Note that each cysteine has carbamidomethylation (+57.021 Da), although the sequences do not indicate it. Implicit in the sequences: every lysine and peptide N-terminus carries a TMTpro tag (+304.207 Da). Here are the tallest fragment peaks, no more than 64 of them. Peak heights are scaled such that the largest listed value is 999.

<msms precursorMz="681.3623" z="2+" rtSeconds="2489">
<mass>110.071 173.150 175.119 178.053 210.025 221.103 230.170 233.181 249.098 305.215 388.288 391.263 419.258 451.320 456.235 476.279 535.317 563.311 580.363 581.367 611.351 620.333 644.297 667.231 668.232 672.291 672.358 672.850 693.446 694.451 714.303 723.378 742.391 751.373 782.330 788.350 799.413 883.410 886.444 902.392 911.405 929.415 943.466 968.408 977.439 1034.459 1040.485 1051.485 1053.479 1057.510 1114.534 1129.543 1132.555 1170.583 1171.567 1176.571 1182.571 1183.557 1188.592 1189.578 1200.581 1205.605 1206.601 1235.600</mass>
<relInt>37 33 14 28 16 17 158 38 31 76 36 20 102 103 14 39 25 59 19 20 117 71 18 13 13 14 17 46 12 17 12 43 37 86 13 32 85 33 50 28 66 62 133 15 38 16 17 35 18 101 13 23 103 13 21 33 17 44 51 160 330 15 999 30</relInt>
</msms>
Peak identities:
m/z 305.215: whole tag
m/z 391.263: a1
m/z 419.258: b1
m/z 451.320: y1
m/z 476.279: b2
m/z 535.317: a3
m/z 563.311: b3
m/z 611.351: y2
m/z 620.333: b4
m/z 672.358: p-18(2+)
m/z 672.850: p-17(2+)
m/z 723.378: a5
m/z 742.391: y3
m/z 751.373: b5
m/z 799.413: y4
m/z 883.410: a6
m/z 886.444: y5
m/z 911.405: b6
m/z 943.466: y6
Hits: {"NGSGMCK": 0.99}
Share of listed intensity explained: 30%; Neutral mass: 1360.710 Da; Peptide ends: one end was not made by the enzyme

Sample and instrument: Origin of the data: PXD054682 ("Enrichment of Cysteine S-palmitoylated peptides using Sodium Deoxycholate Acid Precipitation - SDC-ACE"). Species in the dataset: Acyrthosiphon pisum and Mus musculus. Experimental condition: material: tissue membrane protein fraction (pooled TMT mix of six tissues); tmt channels: kidney, heart, brain, liver, brown adipose tissue, white adipose tissue (2 replicates each), tissue mixture; extract: SDC-ACE enriched de-palmitoylated peptides; method: TMTpro labelling, high pH RP fractionation, Orbitrap Exploris 480, HCD; fraction: high pH fraction 05. The proteins underwent trypsin digestion. Fragmentation = HCD.